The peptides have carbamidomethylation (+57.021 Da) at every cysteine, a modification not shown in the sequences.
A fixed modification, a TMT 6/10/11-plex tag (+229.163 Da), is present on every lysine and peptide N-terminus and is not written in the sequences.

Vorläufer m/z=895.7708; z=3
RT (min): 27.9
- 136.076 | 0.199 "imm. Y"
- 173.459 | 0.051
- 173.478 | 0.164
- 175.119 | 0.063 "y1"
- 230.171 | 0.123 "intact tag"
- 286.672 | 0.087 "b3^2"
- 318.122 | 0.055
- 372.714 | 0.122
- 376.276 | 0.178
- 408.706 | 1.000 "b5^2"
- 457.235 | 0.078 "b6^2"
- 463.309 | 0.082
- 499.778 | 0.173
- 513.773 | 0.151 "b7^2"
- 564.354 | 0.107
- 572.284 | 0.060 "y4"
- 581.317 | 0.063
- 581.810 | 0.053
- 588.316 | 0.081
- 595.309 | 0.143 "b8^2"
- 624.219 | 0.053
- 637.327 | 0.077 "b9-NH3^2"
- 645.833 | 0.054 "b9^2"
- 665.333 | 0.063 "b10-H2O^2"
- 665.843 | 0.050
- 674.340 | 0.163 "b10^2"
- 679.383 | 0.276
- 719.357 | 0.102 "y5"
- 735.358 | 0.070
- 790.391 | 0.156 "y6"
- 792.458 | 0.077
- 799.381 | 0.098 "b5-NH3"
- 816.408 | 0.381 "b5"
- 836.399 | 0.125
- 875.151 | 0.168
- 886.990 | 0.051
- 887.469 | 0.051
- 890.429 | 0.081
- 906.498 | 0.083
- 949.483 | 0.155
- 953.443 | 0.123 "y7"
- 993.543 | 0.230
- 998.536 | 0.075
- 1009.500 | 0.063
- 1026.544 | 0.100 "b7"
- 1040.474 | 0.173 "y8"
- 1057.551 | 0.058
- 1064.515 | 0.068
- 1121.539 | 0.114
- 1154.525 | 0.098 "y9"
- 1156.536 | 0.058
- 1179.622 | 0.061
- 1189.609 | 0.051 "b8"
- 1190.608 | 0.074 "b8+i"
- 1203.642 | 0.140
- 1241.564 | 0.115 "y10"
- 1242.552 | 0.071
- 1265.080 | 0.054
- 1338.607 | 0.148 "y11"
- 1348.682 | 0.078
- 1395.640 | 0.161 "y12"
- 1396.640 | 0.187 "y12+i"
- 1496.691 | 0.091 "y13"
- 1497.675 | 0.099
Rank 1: ARDEDPLYTGPSNSYAFFSYR - 90%
Elemental formula: C119[13C]4H174N29[15N]O38
Monoisotopic mass: 2684.2710 Da
Mass error: +7.3 ppm
Bond coverage: 15 of 20

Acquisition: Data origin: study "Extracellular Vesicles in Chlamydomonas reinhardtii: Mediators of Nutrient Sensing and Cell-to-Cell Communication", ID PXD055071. Sample source (organism): Chlamydomonas reinhardtii. Recorded for this sample: material: extracellular vesicles from culture medium. Cleaved with trypsin. Which instrument and fragmentation? Orbitrap Fusion and HCD.